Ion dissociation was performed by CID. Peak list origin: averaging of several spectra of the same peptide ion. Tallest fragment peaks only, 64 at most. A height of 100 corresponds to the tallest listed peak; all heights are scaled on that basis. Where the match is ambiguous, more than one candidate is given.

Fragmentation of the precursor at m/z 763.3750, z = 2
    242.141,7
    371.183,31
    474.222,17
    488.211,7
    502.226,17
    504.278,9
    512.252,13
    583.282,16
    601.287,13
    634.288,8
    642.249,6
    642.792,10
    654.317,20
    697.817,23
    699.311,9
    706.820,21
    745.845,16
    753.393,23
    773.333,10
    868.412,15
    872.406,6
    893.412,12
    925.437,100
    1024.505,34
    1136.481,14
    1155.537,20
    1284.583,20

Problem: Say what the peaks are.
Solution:
| m/z | ion |
|---|---|
| 925.437 | y9 |
| 1024.505 | y10 |
| 371.183 | b3 |
| 753.393 | y7 |
| 697.817 | y13-18(2+) |
| 706.820 | y13(2+) |
| 1155.537 | y11 |
| 1284.583 | y12 |
| 654.317 | y6 |
| 502.226 | b4 |
| 583.282 | y5 |
| 868.412 | y8 |
| 512.252 | y4 |
| 601.287 | b5 |
| 642.792 | y12(2+) |
| 773.333 | b7 |
| 634.288 | y12-17(2+) |
| 242.141 | b2 |
| 488.211 | int. QEMV |
| 872.406 | b8 |

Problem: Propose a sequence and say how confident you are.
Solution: IQEMVGDVAAHAER
How sure: very strong

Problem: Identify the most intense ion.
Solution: m/z 925.437 is y9: the last 9 residues (GDVAAHAER), charge 1+.

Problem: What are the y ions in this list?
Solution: y4, y5, y6, y7, y8, y9, y10, y11, y12 and y13.